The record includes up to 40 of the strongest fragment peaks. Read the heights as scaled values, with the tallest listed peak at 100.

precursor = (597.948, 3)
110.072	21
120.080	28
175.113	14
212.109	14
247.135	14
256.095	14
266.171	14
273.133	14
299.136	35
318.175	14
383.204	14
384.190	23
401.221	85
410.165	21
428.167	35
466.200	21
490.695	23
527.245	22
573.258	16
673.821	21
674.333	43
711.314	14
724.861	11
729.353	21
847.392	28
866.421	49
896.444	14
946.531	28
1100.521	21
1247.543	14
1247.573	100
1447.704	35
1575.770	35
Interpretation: ESGATVFAYHVNDPER
Reliability: confident, 99%
Calculated mass: 1790.8224 Da
Explained intensity: 56%
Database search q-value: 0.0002
From protein: Glucose-1-phosphate thymidylyltransferase 1 (rfbA, P37744)
Organism: Escherichia coli
Neutral mass: 1790.822 Da
Order not fixed by the main ion series: E1-S2, G3-A4, A8-Y9, V11-D13, P14-R16
Fragment assignments: 401.221 -> y3 | 729.353 -> y6 | 866.421 -> y7 | 1100.521 -> y9 | 1247.573 -> y10 | 673.821 -> y11^2+ | 1447.704 -> y12 | 1575.770 -> y14 | 383.204 -> y3-H2O | 384.190 -> y3-NH3 | 256.095 -> b3-H2O | 527.245 -> b6-H2O | 110.072 -> Imm-H | 120.080 -> Imm-F

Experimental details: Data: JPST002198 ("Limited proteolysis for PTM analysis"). Digestion was done with trypsin. Recorded on TripleTOF 5600.